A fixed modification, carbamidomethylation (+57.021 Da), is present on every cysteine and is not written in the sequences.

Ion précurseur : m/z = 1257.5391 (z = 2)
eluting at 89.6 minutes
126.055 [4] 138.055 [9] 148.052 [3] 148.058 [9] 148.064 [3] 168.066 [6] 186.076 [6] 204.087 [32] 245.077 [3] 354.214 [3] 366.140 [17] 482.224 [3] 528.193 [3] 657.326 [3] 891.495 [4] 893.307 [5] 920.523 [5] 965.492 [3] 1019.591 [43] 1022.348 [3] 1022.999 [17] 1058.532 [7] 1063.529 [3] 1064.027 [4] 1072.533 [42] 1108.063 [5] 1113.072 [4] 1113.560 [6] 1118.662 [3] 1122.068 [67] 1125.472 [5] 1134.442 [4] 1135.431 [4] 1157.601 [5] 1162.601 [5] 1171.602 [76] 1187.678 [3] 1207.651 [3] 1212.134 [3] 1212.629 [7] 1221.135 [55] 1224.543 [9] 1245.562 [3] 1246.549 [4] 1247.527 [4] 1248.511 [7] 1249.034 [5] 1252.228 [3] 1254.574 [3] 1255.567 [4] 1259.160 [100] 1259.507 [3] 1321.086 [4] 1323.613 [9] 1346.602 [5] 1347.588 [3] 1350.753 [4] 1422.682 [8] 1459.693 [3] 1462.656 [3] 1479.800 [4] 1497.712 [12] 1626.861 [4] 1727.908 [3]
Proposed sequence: none found

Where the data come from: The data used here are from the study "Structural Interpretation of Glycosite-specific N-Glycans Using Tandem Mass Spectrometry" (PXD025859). Experimental condition: organism: Mus musculus; material: brain; treatment: sialidase. Proteolytic enzyme: trypsin. Precursors were fragmented using HCD; instrument: Orbitrap Fusion Lumos.